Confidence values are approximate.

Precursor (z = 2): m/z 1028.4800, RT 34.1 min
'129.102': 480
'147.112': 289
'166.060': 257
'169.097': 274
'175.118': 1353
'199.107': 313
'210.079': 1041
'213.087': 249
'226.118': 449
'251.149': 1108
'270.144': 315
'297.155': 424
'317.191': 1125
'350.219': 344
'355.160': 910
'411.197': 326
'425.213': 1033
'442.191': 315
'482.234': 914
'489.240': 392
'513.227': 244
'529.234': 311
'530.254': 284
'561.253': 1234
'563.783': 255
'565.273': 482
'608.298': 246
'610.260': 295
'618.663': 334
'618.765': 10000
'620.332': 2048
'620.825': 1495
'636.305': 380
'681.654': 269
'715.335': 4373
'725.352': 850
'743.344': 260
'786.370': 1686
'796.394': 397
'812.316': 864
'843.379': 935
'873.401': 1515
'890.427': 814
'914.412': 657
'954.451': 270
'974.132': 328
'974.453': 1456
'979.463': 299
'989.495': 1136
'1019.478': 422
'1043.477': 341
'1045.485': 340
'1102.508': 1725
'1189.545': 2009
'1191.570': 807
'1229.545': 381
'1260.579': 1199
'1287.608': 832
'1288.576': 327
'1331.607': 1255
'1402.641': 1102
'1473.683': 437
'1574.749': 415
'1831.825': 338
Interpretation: PGAAGGATAAAASGATSAPEGDAAR
Conf.: strong
Modifications: none; Formula: C82H134N28O34; Intensity explained: 48%; Backbone bonds with an ion: 18 of 24; From protein: CaM kinase-like vesicle-associated protein (CAMKV, Q8NCB2); Position in protein: 348-372; Species: Homo sapiens; Stretches of unproven order: P1-A3, P19-E20, G21-D22
Labelled peaks: int AP 169.097, y1 175.118, b3 226.118, b4 297.155, y3 317.191, int APEG 355.160, b6 411.197, b7 482.234, y5 489.240, b8-H2O 565.273, b9-H2O 636.305, y7 715.335, b10 725.352, y8 786.370, b11 796.394, y20-NH3^2 843.379, y9 873.401, b13 954.451, y10 974.453, parent-H2O^2 1019.478, y11 1045.485, y12 1102.508, y13 1189.545, y14 1260.579, y15 1331.607, y16 1402.641, y17 1473.683, y18 1574.749

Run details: Origin (species): Homo sapiens. The fragments were produced by HCD.